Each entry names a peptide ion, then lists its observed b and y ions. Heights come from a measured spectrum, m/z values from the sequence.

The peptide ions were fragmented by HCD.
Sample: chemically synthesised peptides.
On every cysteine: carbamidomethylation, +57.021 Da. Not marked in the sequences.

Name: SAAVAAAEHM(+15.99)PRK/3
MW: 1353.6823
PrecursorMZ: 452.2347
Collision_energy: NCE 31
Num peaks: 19
147.113 4 y1
159.076 62 b2
230.114 36 b3
329.182 5 b4
342.684 6 y5^2+
400.267 14 y3
407.205 5 y6^2+
442.724 17 y7^2+
478.243 34 y8^2+
513.761 100 y9^2+
547.302 10 y4
563.295 44 y10^2+
598.814 79 y11^2+
634.332 9 y12^2+
684.361 13 y5
813.404 7 y6
884.441 9 y7
955.478 6 y8
1026.515 7 y9

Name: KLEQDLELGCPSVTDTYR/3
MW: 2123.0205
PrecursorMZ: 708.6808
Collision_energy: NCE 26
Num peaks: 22
371.229 1 b3
428.724 4 b7^2+
439.230 6 y3
469.733 68 y8^2+
485.266 5 b8^2+
513.777 7 b9^2+
549.748 11 y9^2+
554.257 6 y4
593.792 4 b10^2+
614.314 3 b5
634.801 2 y11^2+
655.305 27 y5
727.398 7 b6
754.373 11 y6
841.405 16 y7
856.441 34 b7
938.458 100 y8
969.525 17 b8
1026.547 26 b9
1098.488 2 y9
1155.510 6 y10
1186.577 27 b10

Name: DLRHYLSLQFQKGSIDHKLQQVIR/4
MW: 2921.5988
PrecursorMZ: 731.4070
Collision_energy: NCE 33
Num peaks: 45
175.119 52 y1
229.118 10 b2
288.203 6 y2
343.174 13 b5^2+
385.219 10 b3
387.271 10 y3
399.716 19 b6^2+
442.787 35 y7^2+
443.233 39 b7^2+
499.775 13 b8^2+
507.967 3 y13^3+
511.317 90 y8^2+
515.330 16 y4
522.278 16 b4
563.804 48 b9^2+
568.830 3 y9^2+
599.676 6 y15^3+
625.372 3 y10^2+
637.338 16 b10^2+
642.362 6 y16^3+
643.389 48 y5
668.888 6 y11^2+
680.353 6 b17^3+
685.342 23 b5
697.399 58 y12^2+
701.367 13 b11^2+
723.052 42 b18^3+
756.473 100 y6
760.746 16 b19^3+
761.447 42 y13^2+
765.415 10 b12^2+
798.426 23 b6
803.433 6 b20^3+
825.476 16 y14^2+
837.442 6 b14^2+
884.568 26 y7
893.984 10 b15^2+
899.010 32 y15^2+
951.497 32 b16^2+
963.039 10 y16^2+
998.542 23 b8
1021.627 10 y8
1126.600 16 b9
1136.653 6 y9
1273.669 6 b10

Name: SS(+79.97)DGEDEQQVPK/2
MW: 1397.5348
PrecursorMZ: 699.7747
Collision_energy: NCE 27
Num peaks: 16
147.113 7 y1
244.166 100 y2
255.038 2 b2
343.234 11 y3
370.065 3 b3
427.086 2 b4
471.293 7 y4
515.246 2 y9^2+
572.759 3 y10^2+
599.351 9 y5
728.394 12 y6
843.421 26 y7
972.463 9 y8
1029.485 41 y9
1144.512 6 y10
1155.384 4 b10

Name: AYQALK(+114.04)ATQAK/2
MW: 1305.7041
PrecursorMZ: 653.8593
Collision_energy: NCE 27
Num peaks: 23
147.113 10 y1
218.150 19 y2
235.108 27 b2
346.208 13 y3
363.166 55 b3
380.719 2 y6^2+
434.203 48 b4
437.261 6 y7^2+
447.256 31 y4
472.780 4 y8^2+
518.293 59 y5
536.809 52 y9^2+
547.287 20 b5
618.341 24 y10^2+
760.431 80 y6
789.425 15 b6
860.462 9 b7
873.515 63 y7
944.552 100 y8
961.510 5 b8
1072.611 30 y9
1089.569 7 b9
1160.606 5 b10

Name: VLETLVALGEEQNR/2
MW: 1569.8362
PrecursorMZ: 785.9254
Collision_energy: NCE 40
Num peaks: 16
175.119 36 y1
213.160 69 b2
289.162 9 y2
342.202 16 b3
417.220 29 y3
443.250 18 b4
546.263 33 y4
556.334 6 b5
675.306 12 y5
732.327 87 y6
845.411 52 y7
916.448 100 y8
1015.517 75 y9
1128.601 20 y10
1229.648 21 y11
1358.691 15 y12

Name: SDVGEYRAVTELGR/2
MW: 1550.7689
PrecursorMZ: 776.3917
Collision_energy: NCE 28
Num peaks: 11
175.119 4 y1
232.140 1 y2
345.224 11 y3
532.796 13 y9^2+
575.315 2 y5
674.383 1 y6
675.362 100 y12^2+
745.420 3 y7
977.469 1 b9
1207.559 6 b11
1377.664 2 b13

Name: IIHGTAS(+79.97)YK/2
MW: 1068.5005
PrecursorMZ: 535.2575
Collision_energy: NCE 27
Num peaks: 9
147.113 43 y1
227.175 36 b2
310.176 19 y2
364.234 83 b3
421.256 14 b4
422.173 100 y7^2+
478.716 22 y8^2+
706.281 37 y6
843.340 47 y7

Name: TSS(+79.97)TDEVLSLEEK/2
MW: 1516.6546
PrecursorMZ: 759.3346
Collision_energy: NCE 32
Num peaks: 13
147.113 25 y1
189.087 25 b2
276.155 26 y2
405.198 23 y3
518.282 24 y4
572.160 6 b5
605.314 89 y5
718.398 100 y6
817.467 54 y7
946.509 44 y8
1061.536 30 y9
1162.584 18 y10
1329.582 8 y11

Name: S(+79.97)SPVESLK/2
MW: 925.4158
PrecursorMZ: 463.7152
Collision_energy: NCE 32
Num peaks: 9
147.113 37 y1
260.197 5 y2
336.700 100 y6^2+
347.229 11 y3
380.216 3 y7^2+
476.271 22 y4
575.340 37 y5
672.393 49 y6
759.425 8 y7

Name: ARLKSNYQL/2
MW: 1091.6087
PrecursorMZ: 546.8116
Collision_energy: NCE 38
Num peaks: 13
132.102 19 y1
228.146 34 b2
260.160 15 y2
278.682 4 b5^2+
335.703 16 b6^2+
341.230 38 b3
417.235 51 b7^2+
469.325 43 b4
481.264 14 b8^2+
556.357 25 b5
670.399 100 b6
833.463 43 b7
961.521 10 b8